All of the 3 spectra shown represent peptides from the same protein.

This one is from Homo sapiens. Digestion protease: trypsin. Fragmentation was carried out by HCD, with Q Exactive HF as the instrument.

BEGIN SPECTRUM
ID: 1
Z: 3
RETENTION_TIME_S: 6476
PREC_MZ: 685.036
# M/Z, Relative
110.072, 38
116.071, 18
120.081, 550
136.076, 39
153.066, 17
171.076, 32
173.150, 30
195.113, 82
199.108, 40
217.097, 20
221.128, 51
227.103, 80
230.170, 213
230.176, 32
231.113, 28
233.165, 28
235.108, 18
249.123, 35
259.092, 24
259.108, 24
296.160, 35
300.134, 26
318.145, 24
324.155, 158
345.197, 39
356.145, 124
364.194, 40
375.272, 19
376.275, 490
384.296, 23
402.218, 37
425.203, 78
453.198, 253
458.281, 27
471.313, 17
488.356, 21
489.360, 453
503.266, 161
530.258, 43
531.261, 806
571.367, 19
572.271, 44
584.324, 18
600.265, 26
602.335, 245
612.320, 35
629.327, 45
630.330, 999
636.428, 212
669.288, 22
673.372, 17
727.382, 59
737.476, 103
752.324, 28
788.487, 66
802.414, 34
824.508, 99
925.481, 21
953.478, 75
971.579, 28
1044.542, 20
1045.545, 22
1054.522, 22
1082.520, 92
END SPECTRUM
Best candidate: (tmt)-DGEVPPEEFSTFIK(tmt), probability 0.99
Annotation: [(376.275, "y(1)"), (489.360, "y(2)"), (636.428, "y(3)"), (737.476, "y(4)"), (824.508, "y(5)"), (971.579, "y(6)"), (345.197, "b(1)"), (402.218, "b(2)"), (531.261, "b(3)"), (630.330, "b(4)"), (727.382, "b(5)"), (953.478, "b(7)"), (1082.520, "b(8)"), (612.320, "b(4)-18"), (503.266, "a(3)"), (602.335, "a(4)"), (925.481, "a(7)"), (1054.522, "a(8)"), (195.113, "internal-PP"), (199.108, "internal-PE-28"), (217.097, "internal-FS-18"), (221.128, "internal-TF-28"), (227.103, "internal-PE"), (231.113, "internal-TF-18"), (235.108, "internal-FS"), (249.123, "internal-TF"), (259.092, "internal-EE"), (324.155, "internal-PPE"), (356.145, "internal-PEE"), (453.198, "internal-PPEE"), (600.265, "internal-PPEEF"), (120.081, "Imm-F"), (230.170, "tag ion")]

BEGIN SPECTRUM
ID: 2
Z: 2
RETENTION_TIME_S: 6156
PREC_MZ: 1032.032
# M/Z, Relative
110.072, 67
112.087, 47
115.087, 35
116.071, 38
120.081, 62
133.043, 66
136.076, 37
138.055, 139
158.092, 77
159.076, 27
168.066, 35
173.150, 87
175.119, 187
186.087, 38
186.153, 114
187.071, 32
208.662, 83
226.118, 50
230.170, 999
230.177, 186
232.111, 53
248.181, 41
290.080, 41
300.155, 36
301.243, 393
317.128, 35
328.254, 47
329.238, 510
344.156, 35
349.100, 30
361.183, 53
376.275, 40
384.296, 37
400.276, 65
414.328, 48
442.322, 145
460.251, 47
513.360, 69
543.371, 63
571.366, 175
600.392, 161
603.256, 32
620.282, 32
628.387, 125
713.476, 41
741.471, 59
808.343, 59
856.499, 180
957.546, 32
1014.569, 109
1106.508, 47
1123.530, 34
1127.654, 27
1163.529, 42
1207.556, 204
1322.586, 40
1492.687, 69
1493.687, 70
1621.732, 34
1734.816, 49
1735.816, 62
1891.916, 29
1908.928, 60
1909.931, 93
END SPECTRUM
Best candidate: (tmt)-VIEGLDTGLQGMC(cam)VGER, probability 0.99
Annotation: [(175.119, "y(1)"), (361.183, "y(3)"), (460.251, "y(4)"), (620.282, "y(5)"), (808.343, "y(7)"), (1106.508, "y(10)"), (1207.556, "y(11)"), (1322.586, "y(12)"), (1492.687, "y(14)"), (1621.732, "y(15)"), (1734.816, "y(16)"), (329.238, "b(1)"), (442.322, "b(2)"), (571.366, "b(3)"), (628.387, "b(4)"), (741.471, "b(5)"), (856.499, "b(6)"), (957.546, "b(7)"), (1014.569, "b(8)"), (1127.654, "b(9)"), (158.092, "y(1)-17"), (344.156, "y(3)-17"), (603.256, "y(5)-17"), (301.243, "a(1)"), (414.328, "a(2)"), (543.371, "a(3)"), (600.392, "a(4)"), (713.476, "a(5)"), (159.076, "internal-TG"), (186.087, "internal-QG"), (187.071, "internal-EG"), (300.155, "internal-IEG"), (317.128, "internal-QGM"), (349.100, "internal-GMC(cam)"), (112.087, "Imm-R-17"), (133.043, "Imm-C(cam)"), (230.170, "tag ion"), (1493.687, "y(14) iso1"), (1735.816, "y(16) iso1")]

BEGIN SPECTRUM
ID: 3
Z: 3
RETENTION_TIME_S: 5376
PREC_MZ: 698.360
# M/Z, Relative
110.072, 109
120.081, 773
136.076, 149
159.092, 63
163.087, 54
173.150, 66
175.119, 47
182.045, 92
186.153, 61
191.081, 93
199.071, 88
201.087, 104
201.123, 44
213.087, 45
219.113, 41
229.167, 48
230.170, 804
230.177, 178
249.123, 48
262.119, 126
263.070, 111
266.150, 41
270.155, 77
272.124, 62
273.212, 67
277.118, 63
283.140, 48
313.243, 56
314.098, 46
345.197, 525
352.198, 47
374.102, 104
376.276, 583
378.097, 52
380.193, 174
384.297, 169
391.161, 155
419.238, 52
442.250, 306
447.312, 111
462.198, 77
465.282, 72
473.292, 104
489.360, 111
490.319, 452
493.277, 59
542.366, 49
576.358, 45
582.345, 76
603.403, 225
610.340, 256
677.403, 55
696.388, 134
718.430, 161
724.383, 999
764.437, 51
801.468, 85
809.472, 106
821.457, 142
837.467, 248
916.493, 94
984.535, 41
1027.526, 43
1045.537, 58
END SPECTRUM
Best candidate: (tmt)-DPPANLFEDM(ox)DLNK(tmt), probability 0.99
Annotation: [(376.276, "y(1)"), (490.319, "y(2)"), (603.403, "y(3)"), (718.430, "y(4)"), (345.197, "b(1)"), (442.250, "b(2)"), (610.340, "b(4)"), (724.383, "b(5)"), (837.467, "b(6)"), (984.535, "b(7)"), (473.292, "y(2)-17"), (801.468, "y(5)-64"), (916.493, "y(6)-64"), (1045.537, "y(7)-64"), (582.345, "a(4)"), (696.388, "a(5)"), (809.472, "a(6)"), (249.123, "internal-FE-28"), (263.070, "internal-DM(ox)"), (266.150, "internal-PPA"), (277.118, "internal-FE"), (283.140, "internal-PAN"), (378.097, "internal-DM(ox)D"), (380.193, "internal-PPAN"), (493.277, "internal-PPANL"), (120.081, "Imm-F"), (230.170, "tag ion")]

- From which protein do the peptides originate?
  Peptidyl-prolyl cis-trans isomerase FKBP10 (FKBP10, Q96AY3).

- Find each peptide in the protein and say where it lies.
  VIEGLDTGLQGMCVGER (435-451), DPPANLFEDMDLNK (500-513), DGEVPPEEFSTFIK (514-527).

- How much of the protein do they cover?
  45 of its 582 residues (8%).